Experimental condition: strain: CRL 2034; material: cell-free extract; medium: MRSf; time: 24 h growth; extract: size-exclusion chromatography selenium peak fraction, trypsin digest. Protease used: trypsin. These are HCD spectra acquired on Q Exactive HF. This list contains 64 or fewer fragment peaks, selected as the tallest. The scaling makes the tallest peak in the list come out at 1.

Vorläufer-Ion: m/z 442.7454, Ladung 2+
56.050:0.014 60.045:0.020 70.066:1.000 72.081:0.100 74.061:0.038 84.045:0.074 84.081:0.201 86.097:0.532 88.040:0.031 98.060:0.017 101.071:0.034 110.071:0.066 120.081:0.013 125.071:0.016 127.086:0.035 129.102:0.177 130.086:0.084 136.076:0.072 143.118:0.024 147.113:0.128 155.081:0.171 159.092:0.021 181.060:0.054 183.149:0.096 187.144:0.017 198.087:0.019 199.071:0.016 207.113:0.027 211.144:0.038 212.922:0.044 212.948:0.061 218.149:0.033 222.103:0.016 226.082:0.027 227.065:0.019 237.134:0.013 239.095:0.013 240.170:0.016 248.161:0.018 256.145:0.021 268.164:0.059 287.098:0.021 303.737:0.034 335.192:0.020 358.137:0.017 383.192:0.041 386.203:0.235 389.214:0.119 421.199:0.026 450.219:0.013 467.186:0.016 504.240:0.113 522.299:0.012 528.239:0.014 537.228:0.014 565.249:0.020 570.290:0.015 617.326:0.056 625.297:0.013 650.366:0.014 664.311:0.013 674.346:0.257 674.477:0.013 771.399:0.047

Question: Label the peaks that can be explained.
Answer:
  70.066 imm. P
  84.081 imm. K-NH3
  86.097 imm. L/I
  88.040 imm. D
  127.086 PG-CO internal
  129.102 y1-H2O+
  130.086 y1-NH3+
  147.113 y1+
  155.081 PG internal
  183.149 a2+
  211.144 b2+
  218.149 y2+
  240.170 a3+
  268.164 b3+
  287.098 DGN internal
  358.137 DGNA internal
  383.192 PGID internal
  386.203 y8++
  389.214 y4+
  504.240 y5+
  617.326 y6+
  674.346 y7+
  771.399 y8+

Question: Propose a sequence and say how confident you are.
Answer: LPGIDGNAK - 99%

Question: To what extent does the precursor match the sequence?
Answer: The calculated value is m/z 442.7454, and the resulting error is -0.1 ppm.